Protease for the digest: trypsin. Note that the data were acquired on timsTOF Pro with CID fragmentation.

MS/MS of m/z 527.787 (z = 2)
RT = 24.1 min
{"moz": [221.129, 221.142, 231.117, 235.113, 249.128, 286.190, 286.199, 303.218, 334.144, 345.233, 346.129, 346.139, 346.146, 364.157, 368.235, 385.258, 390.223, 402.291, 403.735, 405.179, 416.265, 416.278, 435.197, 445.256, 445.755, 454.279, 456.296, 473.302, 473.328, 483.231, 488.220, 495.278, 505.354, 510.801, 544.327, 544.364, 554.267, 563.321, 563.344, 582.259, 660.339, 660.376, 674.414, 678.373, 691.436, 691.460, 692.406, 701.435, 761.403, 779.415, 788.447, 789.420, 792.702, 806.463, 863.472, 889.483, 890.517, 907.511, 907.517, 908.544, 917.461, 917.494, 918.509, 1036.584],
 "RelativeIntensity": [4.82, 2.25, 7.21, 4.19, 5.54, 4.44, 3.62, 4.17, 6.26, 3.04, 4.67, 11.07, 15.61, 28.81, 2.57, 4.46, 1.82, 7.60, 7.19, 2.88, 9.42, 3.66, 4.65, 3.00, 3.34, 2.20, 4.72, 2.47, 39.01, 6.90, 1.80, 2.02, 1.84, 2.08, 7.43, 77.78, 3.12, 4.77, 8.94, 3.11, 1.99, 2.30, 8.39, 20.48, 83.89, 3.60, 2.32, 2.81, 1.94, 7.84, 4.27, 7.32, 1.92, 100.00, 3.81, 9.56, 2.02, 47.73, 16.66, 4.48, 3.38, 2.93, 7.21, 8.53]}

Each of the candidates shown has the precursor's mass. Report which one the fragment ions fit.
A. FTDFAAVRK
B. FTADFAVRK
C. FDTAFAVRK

Option A: FTDFAAVRK. For the b and y ions, the match counts are 10 for A, 7 for B and 6 for C.

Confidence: almost certain, 99%
Fragment ions: y7 = 806.463, y6 = 691.436, y5 = 544.364, y8 = 907.511, y4 = 473.328, b3 = 364.157, b3-H2O = 346.139, y6-NH3 = 674.414, y3 = 402.291, b2-H2O = 231.117, y7++ = 403.735, DFA internal = 334.144, b2 = 249.128, a2 = 221.129, y4-NH3 = 456.296, y3-NH3 = 385.258, y2-NH3 = 286.190, y7-H2O = 788.447, y2 = 303.218, y8-H2O++ iso1 = 445.755, a5 = 554.267, b5 = 582.259, y8-H2O++ = 445.256, DFAA internal = 405.179